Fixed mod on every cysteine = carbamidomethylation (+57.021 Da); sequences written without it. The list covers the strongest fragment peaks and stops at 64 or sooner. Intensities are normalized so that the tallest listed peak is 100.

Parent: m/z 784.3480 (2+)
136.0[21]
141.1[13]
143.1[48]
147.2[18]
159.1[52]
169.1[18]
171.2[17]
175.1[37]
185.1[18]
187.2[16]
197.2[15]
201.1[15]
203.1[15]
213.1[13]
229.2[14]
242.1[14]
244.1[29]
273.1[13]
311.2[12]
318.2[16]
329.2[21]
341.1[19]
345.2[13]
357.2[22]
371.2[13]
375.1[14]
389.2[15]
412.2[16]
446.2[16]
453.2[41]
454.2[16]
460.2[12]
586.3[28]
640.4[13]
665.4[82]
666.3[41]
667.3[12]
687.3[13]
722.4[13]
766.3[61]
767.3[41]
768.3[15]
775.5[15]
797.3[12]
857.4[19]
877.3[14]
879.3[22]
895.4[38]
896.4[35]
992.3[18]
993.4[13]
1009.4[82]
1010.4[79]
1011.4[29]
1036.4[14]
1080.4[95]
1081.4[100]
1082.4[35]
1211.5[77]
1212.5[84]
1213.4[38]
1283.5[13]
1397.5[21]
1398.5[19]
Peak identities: 175.1 is y1 +R, 453.2 is y3 +FM, 665.4 is y5 +PD, 766.3 is y6 +T, 895.4 is y7 +E, 1009.4 is y8 +N, 1080.4 is y9 +A, 1211.5 is y10 +M, 1397.5 is y12 +N(+0.98)A, 171.2 is b2 +GL, 357.2 is b4 +N(+0.98)A, 877.3 is y7-18, 143.1 is a2, 329.2 is a4, 460.2 is a5, 775.5 is precursor-18^2, 454.2 is y3 iso1, 666.3 is y5 iso1, 1398.5 is y12 iso1
Ranking:
1. GLN(+0.98)AMANETPDFMR 55%
2. GLNAMAN(+0.98)ETPDFMR 35%
The site of the modification is ambiguous.
Protein match: Nebulin (NEB, P20929)
Species: Homo sapiens
Observed mass: 1566.681 Da

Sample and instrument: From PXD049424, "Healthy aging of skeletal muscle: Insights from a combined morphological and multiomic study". organism=Homo sapiens. Recorded for this sample: material: skeletal muscle biopsy; clinical group: healthy (no neuromuscular disorder); extract: whole tissue protein lysate, tryptic digest. The proteins were cleaved with trypsin. These are HCD spectra acquired on Orbitrap Fusion Lumos. MS2 resolution: low (0.5 m/z tolerance).